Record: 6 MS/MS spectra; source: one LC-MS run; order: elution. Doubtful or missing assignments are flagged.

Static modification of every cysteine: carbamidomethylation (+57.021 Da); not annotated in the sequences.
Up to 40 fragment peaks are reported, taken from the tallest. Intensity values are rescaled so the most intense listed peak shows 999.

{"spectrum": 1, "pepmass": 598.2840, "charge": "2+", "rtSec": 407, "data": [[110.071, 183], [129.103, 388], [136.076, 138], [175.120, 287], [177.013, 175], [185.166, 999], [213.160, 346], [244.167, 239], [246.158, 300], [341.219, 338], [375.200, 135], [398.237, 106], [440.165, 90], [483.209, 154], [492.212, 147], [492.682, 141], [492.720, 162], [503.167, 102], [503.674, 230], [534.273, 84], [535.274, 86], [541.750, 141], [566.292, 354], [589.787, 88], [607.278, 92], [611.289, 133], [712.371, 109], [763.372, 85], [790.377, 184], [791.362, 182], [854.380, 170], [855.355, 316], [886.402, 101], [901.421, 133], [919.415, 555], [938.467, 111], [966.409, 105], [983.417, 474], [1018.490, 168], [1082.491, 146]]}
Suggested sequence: IVEQDTM[Oxidation]PPK, carrying a sodium ion in place of a proton (+21.982 Da) at an undetermined site 90%
Marked peaks:
244.167 → y2 +PK
341.219 → y3 +P
854.380 → y7
983.417 → y8 +E
492.212 → y8^2+
1082.491 → y9 +V
541.750 → y9^2+
213.160 → b2 +IV
607.278 → b5 +EQD[Cation:Na]
855.355 → b7 +TM[Oxidation]
129.103 → y1-H2O
790.377 → y7-CH4SO
919.415 → y8-CH4SO
966.409 → y8-NH3
483.209 → y8-H2O^2+
1018.490 → y9-CH4SO
791.362 → b7-CH4SO
185.166 → a2
566.292 → prec-CH4SO^2+
589.787 → prec-NH3^2+

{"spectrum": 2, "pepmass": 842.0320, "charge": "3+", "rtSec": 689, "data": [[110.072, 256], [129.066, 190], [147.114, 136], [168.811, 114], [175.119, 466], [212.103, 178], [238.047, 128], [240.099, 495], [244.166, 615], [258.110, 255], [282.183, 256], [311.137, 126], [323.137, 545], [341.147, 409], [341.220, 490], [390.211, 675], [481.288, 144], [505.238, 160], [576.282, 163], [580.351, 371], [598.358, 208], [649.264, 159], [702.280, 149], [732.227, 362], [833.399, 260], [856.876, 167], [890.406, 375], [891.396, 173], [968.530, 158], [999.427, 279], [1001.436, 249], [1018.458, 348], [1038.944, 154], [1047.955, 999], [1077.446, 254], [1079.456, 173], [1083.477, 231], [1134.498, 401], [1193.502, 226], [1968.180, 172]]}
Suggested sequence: EQTAPTGQGADIEADQGGEAADSQR + a sodium ion in place of a proton (+21.982 Da) (site open) 40% or something unlisted 60%
Marked peaks:
175.119 → y1 +R
390.211 → y3 +SQ
505.238 → y4 +D
576.282 → y5 +A
890.406 → y9
1018.458 → y10 +Q
999.427 → y20^2+
1047.955 → y21^2+ +P
1083.477 → y22^2+ +A
258.110 → b2 +EQ
1001.436 → y10-NH3
1038.944 → y21-H2O^2+
240.099 → b2-H2O
341.147 → b3-H2O
129.066 → int. GA

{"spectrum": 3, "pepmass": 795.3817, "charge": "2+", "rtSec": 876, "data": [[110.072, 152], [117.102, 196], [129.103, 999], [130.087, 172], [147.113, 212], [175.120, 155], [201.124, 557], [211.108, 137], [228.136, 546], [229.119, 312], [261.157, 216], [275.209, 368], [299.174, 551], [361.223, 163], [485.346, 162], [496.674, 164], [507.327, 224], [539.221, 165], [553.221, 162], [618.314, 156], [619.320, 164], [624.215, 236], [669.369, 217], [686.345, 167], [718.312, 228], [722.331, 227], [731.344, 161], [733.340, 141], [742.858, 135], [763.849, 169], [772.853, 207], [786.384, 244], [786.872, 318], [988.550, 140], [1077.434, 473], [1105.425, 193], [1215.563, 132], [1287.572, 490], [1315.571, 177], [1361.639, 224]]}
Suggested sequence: DLEEDHACIPIKK with a sodium ion in place of a proton (+21.982 Da) (unlocalised) 90%
Source protein: Elongation factor 2 (EEF2, P13639)
Location: 560-572
Marked peaks:
147.113 → y1 +K
275.209 → y2 +K
485.346 → y4 +PI
1361.639 → y11
229.119 → b2 +DL
624.215 → b5 +EED[Cation:Na]
496.674 → b8^2+ +HAC
1105.425 → b9 +I
553.221 → b9^2+
1315.571 → b11 +PI
722.331 → b12^2+ +K
129.103 → y1-H2O
130.087 → y1-NH3
211.108 → b2-H2O
201.124 → a2
1077.434 → a9
1287.572 → a11
786.384 → prec-H2O^2+
786.872 → prec-NH3^2+
110.072 → imm. H

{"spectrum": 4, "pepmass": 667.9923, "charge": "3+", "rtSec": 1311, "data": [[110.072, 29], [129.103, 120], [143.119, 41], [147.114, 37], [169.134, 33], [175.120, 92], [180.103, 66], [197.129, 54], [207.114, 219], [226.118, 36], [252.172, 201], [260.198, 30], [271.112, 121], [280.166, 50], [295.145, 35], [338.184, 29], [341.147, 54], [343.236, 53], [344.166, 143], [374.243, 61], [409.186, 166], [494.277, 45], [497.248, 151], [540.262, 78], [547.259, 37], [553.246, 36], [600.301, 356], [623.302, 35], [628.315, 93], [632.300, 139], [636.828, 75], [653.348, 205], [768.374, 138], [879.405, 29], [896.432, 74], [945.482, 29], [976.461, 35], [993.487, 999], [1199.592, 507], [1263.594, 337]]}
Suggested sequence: FLNSRM[Oxidation]LMPQDIMAYR 60% or FLNSRMLM[Oxidation]PQDIMAYR 30%
Source protein: B-cell lymphoma 6 protein (BCL6, P41182)
Location: 143-158
Marked peaks (best match):
175.120 → y1 +R
338.184 → y2 +Y
540.262 → y4 +MA
653.348 → y5 +I
768.374 → y6 +D
896.432 → y7 +Q
993.487 → y8 +P
497.248 → y8^2+
879.405 → y7-NH3
976.461 → y8-NH3
341.147 → int. PQD

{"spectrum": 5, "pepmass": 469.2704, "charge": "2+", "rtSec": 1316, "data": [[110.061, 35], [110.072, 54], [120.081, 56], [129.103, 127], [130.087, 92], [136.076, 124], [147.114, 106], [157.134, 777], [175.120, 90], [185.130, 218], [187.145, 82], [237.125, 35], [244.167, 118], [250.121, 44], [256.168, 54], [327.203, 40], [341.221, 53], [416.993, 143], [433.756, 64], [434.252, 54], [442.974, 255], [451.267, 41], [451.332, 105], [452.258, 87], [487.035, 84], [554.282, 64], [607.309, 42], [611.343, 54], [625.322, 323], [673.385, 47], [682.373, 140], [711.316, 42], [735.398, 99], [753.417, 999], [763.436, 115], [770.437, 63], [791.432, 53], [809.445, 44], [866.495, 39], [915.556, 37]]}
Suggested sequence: AIAALISEK with a sodium ion in place of a proton (+21.982 Da); the site is not settled 90%
Source protein: DnaJ homolog subfamily C member 10 (DNAJC10, Q8IXB1)
Location: 770-778
Marked peaks:
147.114 → y1 +K
611.343 → y5
682.373 → y6 +A
753.417 → y7 +A
866.495 → y8 +I
433.756 → y8^2+
185.130 → b2 +AI
256.168 → b3 +A
327.203 → b4 +A
791.432 → b8
129.103 → y1-H2O
130.087 → y1-NH3
735.398 → y7-H2O
157.134 → a2
763.436 → a8

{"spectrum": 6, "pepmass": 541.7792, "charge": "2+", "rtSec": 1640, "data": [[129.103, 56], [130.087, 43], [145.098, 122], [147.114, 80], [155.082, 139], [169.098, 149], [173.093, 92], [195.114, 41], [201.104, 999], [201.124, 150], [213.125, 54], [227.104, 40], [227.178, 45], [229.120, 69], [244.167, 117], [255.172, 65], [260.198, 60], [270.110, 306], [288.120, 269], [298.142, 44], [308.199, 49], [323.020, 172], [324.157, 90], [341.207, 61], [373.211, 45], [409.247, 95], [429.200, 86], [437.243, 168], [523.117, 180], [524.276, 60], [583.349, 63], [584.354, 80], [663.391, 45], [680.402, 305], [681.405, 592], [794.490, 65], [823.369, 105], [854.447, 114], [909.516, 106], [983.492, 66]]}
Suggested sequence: VECVLAELK plus a sodium ion in place of a proton (+21.982 Da), site not determined 40% or something unlisted 60%
Marked peaks:
147.114 → y1 +K
260.198 → y2 +L
854.447 → y7
983.492 → y8 +E
229.120 → b2 +VE
823.369 → b7
129.103 → y1-H2O
130.087 → y1-NH3
201.124 → a2

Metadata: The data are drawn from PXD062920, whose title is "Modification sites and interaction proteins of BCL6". The sample was obtained from Homo sapiens. The study maps post-translational modification sites of the transcriptional repressor BCL6 and identifies its interacting proteins. BCL6 immunocomplexes were separated by gel, and the BCL6 band was excised and analysed by mass spectrometry. Recorded for this sample: material: BCL6 immunocomplex gel band; extract: BCL6 immunoprecipitation, in-gel trypsin digest; treatment: bait: BCL6. Enzyme: trypsin. Acquisition details: instrument Orbitrap Fusion Lumos, fragmentation HCD.